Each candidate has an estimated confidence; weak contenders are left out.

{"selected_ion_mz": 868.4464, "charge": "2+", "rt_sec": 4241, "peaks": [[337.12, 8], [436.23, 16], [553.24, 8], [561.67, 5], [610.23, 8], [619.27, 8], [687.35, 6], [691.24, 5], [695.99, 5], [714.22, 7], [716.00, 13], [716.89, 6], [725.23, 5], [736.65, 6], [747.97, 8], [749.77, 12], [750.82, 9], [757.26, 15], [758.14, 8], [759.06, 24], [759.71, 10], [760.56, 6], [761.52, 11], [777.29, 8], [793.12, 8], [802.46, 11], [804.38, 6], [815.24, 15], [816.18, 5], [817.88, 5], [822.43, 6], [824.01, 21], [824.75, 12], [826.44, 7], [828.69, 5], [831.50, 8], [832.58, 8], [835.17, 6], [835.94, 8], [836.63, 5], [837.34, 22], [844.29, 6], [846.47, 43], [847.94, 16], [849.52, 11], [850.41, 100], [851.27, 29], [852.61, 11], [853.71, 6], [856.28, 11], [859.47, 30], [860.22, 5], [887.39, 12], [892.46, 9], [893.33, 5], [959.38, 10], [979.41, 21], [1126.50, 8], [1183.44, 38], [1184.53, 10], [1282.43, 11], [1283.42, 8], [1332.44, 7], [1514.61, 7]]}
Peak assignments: 619.27 y6, 777.29 y8 +SA, 892.46 y9 +D, 979.41 y10 +S, 1126.50 y11 +F, 1183.44 y12 +G, 1282.43 y13 +V, 691.24 y14++ +V, 553.24 b6, 610.23 b7 +G, 757.26 b8 +F, 844.29 b9 +S, 959.38 b10 +D, 1332.44 b14, 761.52 y16-H2O++, 337.12 b4-H2O, 436.23 b5-H2O, 826.44 b9-H2O, 1514.61 b16-H2O, 859.47 prec-H2O++, 758.14 b8 isotope, 893.33 y9 isotope, 1184.53 y12 isotope, 1283.42 y13 isotope
Suggested sequence: [+26.0157]-LGASVVGFSDSANTSLGK
Probability: 85%
Lower-ranked matches: none
Modified residues: an acetaldehyde adduct on the N-terminus; Calculated mass: 1734.8788 Da; Precursor error: -0.3 ppm; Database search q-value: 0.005; Taxon: Escherichia coli

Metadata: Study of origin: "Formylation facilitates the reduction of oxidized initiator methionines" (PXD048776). The specimen is from Escherichia coli. Sample details: method: C18 nanoLC, Orbitrap Fusion Lumos, positive mode, DDA CID. The sample was digested using trypsin. Frag. method: CID. Fragment tolerance: 0.5 m/z.